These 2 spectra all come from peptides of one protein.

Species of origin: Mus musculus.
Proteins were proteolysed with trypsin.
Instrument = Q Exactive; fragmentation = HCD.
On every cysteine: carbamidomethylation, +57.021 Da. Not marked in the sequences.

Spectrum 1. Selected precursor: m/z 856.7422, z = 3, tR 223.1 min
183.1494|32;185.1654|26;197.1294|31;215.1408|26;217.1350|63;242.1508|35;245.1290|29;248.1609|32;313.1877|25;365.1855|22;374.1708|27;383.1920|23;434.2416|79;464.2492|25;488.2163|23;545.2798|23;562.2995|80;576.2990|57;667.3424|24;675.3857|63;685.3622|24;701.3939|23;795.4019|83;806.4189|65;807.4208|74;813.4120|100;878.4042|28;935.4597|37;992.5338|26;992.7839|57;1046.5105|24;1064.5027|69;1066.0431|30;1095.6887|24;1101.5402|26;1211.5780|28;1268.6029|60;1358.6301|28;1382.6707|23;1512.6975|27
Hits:
* QLASVADQPFENGFEEMIQWTK | very strong, 99%
Fragment ions: 248.16 (y2+); 434.24 (y3+); 562.30 (y4+); 675.39 (y5+); 806.42 (y6+); 935.46 (y7+); 1064.50 (y8+); 1211.58 (y9+); 1268.60 (y10+); 878.40 (y14++); 242.15 (b2+); 313.19 (b3+); 685.36 (b7+); 813.41 (b8+); 545.28 (y4-NH3+); 1046.51 (y8-H2O+); 383.19 (b4-NH3+); 667.34 (b7-H2O+); 795.40 (b8-H2O+); 217.14 (internal-PF-CO); 245.13 (internal-PF); 374.17 (internal-PFE); 488.22 (internal-DQPF)

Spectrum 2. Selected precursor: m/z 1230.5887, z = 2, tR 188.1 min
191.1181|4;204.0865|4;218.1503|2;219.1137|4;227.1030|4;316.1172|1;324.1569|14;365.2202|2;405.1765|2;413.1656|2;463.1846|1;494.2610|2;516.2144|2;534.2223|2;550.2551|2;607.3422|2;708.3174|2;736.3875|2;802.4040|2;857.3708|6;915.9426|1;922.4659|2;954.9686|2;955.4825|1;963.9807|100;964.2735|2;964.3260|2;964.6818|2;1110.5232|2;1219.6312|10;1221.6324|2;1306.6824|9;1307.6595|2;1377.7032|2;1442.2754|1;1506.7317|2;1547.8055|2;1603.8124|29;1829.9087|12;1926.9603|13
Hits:
* AFADEPPEPEASPSLWEIEFAK | very strong, 99%
Fragment ions: 218.15 (y2+); 365.22 (y3+); 494.26 (y4+); 607.34 (y5+); 736.39 (y6+); 922.47 (y7+); 1219.63 (y10+); 1306.68 (y11+); 1377.70 (y12+); 1506.73 (y13+); 1603.81 (y14+); 802.40 (y14++); 1829.91 (y16+); 1926.96 (y17+); 963.98 (y17++); 219.11 (b2+); 405.18 (b4+); 534.22 (b5+); 857.37 (b8+); 954.97 (y17-H2O++); 955.48 (y17-NH3++); 516.21 (b5-H2O+); 191.12 (a2+); 227.10 (internal-EP); 316.12 (internal-ADE); 324.16 (internal-EPP); 413.17 (internal-ADEP); 463.18 (internal-FADE); 550.26 (internal-PPEPE)

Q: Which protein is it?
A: Small ribosomal subunit protein mS31 (Mrps31, Q61733).

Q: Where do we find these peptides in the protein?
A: AFADEPPEPEASPSLWEIEFAK (252-273), QLASVADQPFENGFEEMIQWTK (274-295).

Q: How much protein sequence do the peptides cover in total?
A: The sequence coverage is 44 of 384 residues, equal to 11%.